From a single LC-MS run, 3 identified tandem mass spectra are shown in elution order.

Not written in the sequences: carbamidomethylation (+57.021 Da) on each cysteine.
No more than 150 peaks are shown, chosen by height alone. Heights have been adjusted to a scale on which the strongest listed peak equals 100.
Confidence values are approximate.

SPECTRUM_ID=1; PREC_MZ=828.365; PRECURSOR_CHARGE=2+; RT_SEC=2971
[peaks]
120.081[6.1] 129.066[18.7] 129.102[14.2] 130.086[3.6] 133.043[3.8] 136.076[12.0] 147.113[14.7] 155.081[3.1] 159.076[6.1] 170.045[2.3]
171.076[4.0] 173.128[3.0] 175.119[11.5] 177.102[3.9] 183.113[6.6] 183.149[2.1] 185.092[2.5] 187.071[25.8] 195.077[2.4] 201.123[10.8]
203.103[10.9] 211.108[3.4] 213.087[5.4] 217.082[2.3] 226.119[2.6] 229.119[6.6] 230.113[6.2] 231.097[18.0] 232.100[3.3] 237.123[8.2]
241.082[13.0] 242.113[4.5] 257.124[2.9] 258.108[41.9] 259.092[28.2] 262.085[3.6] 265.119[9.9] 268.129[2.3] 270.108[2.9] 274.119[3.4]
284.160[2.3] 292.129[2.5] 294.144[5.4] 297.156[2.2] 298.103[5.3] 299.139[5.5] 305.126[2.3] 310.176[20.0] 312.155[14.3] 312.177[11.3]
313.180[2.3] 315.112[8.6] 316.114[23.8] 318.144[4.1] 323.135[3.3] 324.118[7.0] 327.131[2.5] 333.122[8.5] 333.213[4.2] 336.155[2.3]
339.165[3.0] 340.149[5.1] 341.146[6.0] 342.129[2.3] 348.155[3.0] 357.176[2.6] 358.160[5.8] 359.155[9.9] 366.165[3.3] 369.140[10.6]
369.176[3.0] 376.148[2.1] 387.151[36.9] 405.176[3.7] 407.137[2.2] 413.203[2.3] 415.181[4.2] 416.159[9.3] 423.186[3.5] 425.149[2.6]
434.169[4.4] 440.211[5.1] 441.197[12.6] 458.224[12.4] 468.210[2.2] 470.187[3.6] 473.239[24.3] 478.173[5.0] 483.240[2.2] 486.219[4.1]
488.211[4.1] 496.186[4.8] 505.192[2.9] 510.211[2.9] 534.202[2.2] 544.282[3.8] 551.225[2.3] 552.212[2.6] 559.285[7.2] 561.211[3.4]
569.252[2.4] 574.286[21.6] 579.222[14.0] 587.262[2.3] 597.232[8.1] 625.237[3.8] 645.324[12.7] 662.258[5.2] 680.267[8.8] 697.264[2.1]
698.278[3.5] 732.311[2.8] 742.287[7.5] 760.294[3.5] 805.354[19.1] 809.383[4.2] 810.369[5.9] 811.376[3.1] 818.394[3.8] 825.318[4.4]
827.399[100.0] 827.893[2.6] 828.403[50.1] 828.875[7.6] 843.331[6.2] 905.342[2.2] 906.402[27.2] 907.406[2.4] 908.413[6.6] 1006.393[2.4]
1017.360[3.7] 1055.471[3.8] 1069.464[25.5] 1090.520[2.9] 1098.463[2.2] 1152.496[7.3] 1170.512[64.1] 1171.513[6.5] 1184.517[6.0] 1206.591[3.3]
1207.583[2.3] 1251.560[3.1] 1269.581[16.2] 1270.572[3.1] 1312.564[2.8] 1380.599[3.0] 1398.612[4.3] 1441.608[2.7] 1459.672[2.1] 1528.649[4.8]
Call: AGEQ[Deamidated]VTYTCATYYK (0.99)
Bond coverage: 12 of 13
Taxon: Homo sapiens
Fragment assignments: 147.11 (y1), 310.18 (y2), 473.24 (y3), 574.29 (y4), 645.32 (y5), 805.35 (y6), 906.40 (y7), 1069.46 (y8), 1170.51 (y9), 1269.58 (y10), 1398.61 (y11), 129.07 (b2), 258.11 (b3), 387.15 (b4), 486.22 (b5), 587.26 (b6), 129.10 (y1-H2O), 130.09 (y1-NH3), 1152.50 (y9-H2O), 1251.56 (y10-H2O), 369.14 (b4-H2O), 468.21 (b5-H2O), 569.25 (b6-H2O), 230.11 (a3), 359.16 (a4), 458.22 (a5), 159.08 (internal-GE-CO), 173.13 (internal-VT-CO), 183.11 (internal-VT-H2O), 187.07 (internal-GE), 201.12 (internal-VT), 229.12 (internal-Q[Deamidated]V), 231.10 (internal-EQ[Deamidated]-CO), 237.12 (internal-TY-CO), 241.08 (internal-EQ[Deamidated]-H2O), 259.09 (internal-EQ[Deamidated]), 262.09 (internal-TC), 265.12 (internal-TY), 298.10 (internal-GEQ[Deamidated]-H2O), 299.14 (internal-YY-CO), 315.11 (internal-TCA-H2O), 316.11 (internal-GEQ[Deamidated]), 318.14 (internal-ATY-H2O), 327.13 (internal-YY), 333.12 (internal-TCA), 336.16 (internal-ATY), 340.15 (internal-EQ[Deamidated]V-H2O), 348.16 (internal-TYT-H2O), 358.16 (internal-EQ[Deamidated]V), 366.17 (internal-TYT), 407.14 (internal-YTC-H2O), 415.18 (internal-GEQ[Deamidated]V), 425.15 (internal-YTC), 434.17 (internal-TCAT), 496.19 (internal-YTCA), 133.04 (imm(C(cam))), 136.08 (imm(Y)), 232.10 (internal-EQ[Deamidated]-CO 13C), 907.41 (y7 13C), 1171.51 (y9 13C)

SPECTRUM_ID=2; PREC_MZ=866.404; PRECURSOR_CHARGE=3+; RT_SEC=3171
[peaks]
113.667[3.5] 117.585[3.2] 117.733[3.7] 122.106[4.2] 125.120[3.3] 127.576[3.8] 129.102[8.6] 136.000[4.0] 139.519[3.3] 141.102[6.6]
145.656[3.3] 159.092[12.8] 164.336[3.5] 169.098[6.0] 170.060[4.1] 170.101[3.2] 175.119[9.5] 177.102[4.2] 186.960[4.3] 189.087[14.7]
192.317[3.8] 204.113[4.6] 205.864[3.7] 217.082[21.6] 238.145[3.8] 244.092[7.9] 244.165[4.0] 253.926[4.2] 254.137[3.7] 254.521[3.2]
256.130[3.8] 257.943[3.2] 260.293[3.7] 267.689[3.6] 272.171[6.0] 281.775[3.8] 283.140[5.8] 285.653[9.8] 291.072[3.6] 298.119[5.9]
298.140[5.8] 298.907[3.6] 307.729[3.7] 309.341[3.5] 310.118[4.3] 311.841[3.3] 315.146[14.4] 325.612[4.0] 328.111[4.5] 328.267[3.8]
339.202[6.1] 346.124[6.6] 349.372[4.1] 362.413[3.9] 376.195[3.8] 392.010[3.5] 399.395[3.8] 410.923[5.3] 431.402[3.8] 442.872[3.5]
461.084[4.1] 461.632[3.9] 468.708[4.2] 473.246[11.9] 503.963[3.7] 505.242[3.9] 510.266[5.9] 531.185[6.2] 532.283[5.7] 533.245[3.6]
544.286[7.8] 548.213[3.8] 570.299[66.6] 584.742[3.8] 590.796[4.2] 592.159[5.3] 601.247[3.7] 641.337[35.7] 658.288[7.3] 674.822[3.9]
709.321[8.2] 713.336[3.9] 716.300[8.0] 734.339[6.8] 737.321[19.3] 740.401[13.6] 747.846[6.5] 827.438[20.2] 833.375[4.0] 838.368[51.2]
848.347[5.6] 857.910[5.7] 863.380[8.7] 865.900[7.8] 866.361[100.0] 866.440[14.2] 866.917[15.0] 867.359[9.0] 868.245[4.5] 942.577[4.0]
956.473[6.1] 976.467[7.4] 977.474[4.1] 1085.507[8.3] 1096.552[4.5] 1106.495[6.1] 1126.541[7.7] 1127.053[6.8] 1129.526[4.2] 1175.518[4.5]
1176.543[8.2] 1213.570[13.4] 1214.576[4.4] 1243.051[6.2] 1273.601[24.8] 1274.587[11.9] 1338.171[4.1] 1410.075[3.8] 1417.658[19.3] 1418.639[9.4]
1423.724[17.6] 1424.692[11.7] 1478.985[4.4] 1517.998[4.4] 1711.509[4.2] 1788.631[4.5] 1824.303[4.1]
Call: SEEPASCN[Deamidated]GKLPLGAEESVAPPGGSR (0.90)
Bond coverage: 13 of 25
Taxon: Homo sapiens
Fragment assignments: 175.12 (y1), 376.20 (y4), 473.25 (y5), 570.30 (y6), 285.65 (y6++), 641.34 (y7), 740.40 (y8), 827.44 (y9), 956.47 (y10), 1213.57 (y13), 1423.72 (y15), 1126.54 (y23++), 217.08 (b2), 346.12 (b3), 601.25 (b6), 328.11 (b3-H2O), 747.85 (b15-H2O++), 189.09 (a2), 256.13 (internal-PAS), 298.14 (internal-EPA), 339.20 (internal-PLGA), 531.19 (internal-PASCN[Deamidated]), 1214.58 (y13 13C)

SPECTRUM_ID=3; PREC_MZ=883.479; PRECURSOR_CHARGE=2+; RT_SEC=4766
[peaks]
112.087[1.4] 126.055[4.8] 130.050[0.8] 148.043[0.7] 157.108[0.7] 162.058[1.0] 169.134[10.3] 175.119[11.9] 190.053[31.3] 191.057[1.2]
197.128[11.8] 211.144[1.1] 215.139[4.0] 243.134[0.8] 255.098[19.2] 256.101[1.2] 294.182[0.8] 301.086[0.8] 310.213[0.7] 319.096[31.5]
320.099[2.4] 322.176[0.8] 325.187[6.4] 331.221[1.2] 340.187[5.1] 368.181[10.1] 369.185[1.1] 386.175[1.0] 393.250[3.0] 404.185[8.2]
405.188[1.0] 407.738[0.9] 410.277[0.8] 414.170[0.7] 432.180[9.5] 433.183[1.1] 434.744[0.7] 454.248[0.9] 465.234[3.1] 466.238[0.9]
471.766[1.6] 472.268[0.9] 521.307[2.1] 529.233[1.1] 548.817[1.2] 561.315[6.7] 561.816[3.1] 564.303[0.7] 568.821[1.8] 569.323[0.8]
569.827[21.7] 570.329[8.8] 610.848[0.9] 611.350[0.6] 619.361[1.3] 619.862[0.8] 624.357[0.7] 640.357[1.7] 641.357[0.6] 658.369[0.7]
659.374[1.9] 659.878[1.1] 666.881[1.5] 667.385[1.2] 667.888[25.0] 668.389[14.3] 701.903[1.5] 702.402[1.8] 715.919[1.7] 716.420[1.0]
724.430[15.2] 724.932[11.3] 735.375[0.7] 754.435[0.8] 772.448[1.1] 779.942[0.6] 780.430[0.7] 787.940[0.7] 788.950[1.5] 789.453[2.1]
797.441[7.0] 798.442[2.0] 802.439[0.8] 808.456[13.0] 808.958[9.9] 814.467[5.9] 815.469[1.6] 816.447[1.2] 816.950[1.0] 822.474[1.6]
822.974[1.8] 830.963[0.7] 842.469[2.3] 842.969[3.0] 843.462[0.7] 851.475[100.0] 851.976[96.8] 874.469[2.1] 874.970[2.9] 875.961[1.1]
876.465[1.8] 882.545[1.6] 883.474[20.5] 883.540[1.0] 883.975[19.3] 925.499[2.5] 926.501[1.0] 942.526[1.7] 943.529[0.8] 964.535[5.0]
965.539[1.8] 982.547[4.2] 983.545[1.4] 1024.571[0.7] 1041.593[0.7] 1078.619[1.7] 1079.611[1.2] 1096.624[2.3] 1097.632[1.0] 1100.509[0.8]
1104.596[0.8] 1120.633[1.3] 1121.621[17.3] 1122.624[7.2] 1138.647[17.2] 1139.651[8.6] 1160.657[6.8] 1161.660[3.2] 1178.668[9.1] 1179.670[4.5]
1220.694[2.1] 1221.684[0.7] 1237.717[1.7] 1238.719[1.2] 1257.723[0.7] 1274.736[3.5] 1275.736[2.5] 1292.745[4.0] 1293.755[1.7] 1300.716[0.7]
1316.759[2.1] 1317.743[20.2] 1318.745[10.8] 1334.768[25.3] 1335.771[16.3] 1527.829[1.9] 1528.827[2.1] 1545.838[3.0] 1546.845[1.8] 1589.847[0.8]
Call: [Acetyl]-M[Oxidation]EIPVPVQPSWLRR (0.99)
Bond coverage: 10 of 13
Taxon: Homo sapiens
Fragment assignments: 175.12 (y1), 331.22 (y2), 814.47 (y6), 942.53 (y7), 471.77 (y7++), 1041.59 (y8), 1138.65 (y9), 569.83 (y9++), 1237.72 (y10), 619.36 (y10++), 1334.77 (y11), 667.89 (y11++), 724.43 (y12++), 788.95 (y13++), 190.05 (b1), 319.10 (b2), 432.18 (b3), 529.23 (b4), 157.11 (y1-H2O), 797.44 (y6-NH3), 925.50 (y7-NH3), 1024.57 (y8-NH3), 1120.63 (y9-H2O), 1121.62 (y9-NH3), 561.32 (y9-NH3++), 1220.69 (y10-NH3), 610.85 (y10-NH3++), 1316.76 (y11-H2O), 1317.74 (y11-NH3), 659.37 (y11-NH3++), 715.92 (y12-NH3++), 779.94 (y13-H2O++), 255.10 (b2-CH4SO), 301.09 (b2-H2O), 368.18 (b3-CH4SO), 414.17 (b3-H2O), 465.23 (b4-CH4SO), 564.30 (b5-CH4SO), 1527.83 (b13-CH4SO), 162.06 (a1), 404.19 (a3), 851.48 (parent-CH4SO++), 874.47 (parent-H2O++), 883.47 (parent++), 169.13 (internal-PV-CO), 197.13 (internal-PV), 211.14 (internal-IP), 215.14 (internal-EI-CO), 243.13 (internal-EI), 294.18 (internal-PVP), 310.21 (internal-IPV), 322.18 (internal-EIP-H2O), 325.19 (internal-PVQ), 340.19 (internal-EIP), 393.25 (internal-PVPV), 521.31 (internal-PVPVQ), 640.36 (internal-PSWLR), 112.09 (imm(R-NH3)), 191.06 (b1 13C), 256.10 (b2-CH4SO 13C), 320.10 (b2 13C), 369.19 (b3-CH4SO 13C), 405.19 (a3 13C), 433.18 (b3 13C), 466.24 (b4-CH4SO 13C), 472.27 (y7++ 13C), 561.82 (y9-NH3++ 13C), 570.33 (y9++ 13C), 611.35 (y10-NH3++ 13C), 619.86 (y10++ 13C), 641.36 (internal-PSWLR 13C), 659.88 (y11-NH3++ 13C), 668.39 (y11++ 13C), 716.42 (y12-NH3++ 13C), 724.93 (y12++ 13C), 789.45 (y13++ 13C), 798.44 (y6-NH3 13C), 815.47 (y6 13C), 851.98 (parent-CH4SO++ 13C), 874.97 (parent-H2O++ 13C), 883.98 (parent++ 13C), 926.50 (y7-NH3 13C), 943.53 (y7 13C), 1122.62 (y9-NH3 13C), 1139.65 (y9 13C), 1238.72 (y10 13C), 1318.75 (y11-NH3 13C), 1335.77 (y11 13C), 1528.83 (b13-CH4SO 13C)

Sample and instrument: In terms of species, the sample is from Homo sapiens. The sample: clinical group: histologically normal; time: adult; material: gallbladder; extract: basic reversed-phase peptide fractionation; method: basic reversed-phase fractionation, LTQ Orbitrap Elite; fraction: 21. Proteolytic enzyme: trypsin. MS2 fragmentation method: HCD.